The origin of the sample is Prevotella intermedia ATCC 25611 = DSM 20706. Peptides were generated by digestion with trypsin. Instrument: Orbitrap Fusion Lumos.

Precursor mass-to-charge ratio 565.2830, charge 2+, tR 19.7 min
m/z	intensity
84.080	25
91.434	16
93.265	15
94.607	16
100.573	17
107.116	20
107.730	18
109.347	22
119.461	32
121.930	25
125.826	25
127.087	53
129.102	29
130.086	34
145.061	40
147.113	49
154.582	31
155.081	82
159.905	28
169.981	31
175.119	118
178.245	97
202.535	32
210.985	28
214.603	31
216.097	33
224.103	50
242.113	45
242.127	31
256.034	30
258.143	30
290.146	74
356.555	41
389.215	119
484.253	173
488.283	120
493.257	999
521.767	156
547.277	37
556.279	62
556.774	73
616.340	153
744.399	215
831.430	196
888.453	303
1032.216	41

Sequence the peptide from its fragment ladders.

The neutral mass of the precursor (m/z 565.2830, 2+) is 1128.551 Da.

y ladder, read from the C-terminal end, beginning with water plus a proton (19.018):
y1 175.119: +156.101 = R
y2 290.146: +115.027 = D
y3 389.215: +99.069 = V
y4 488.283: +99.068 = V
y5 616.340: +128.057 = Q
y6 744.399: +128.059 = Q
y7 831.430: +87.031 = S
y8 888.453: +57.023 = G
Whole peptide (MH+) minus the last y ion: 241.11 = a stretch that the mass alone does not identify

Reading from the N-terminal end, the b series starts at a proton (1.007):
b2 145.061: +144.054 = a gap that fits G + S (order open)
b3 242.113: +97.052 = P

These singly charged ions give only part of the sequence: <144.054>PGSQQVVDR.

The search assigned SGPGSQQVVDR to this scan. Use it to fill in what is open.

144.054: SG, 144.053 by calculation
Calculated mass 1128.552 Da; observed 1128.551 Da.

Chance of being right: 99%
Fragment matches:
493.26	y9^2+
888.45	y8
744.40	y6
831.43	y7
484.25	y9-18^2+
521.77	y10^2+
616.34	y5
488.28	y4
389.22	y3
175.12	y1
155.08	internal GP
290.15	y2
556.77	precursor-17^2+
556.28	precursor-18^2+
127.09	internal GP-28
224.10	b3-18
242.11	b3
145.06	b2
216.10	internal SQ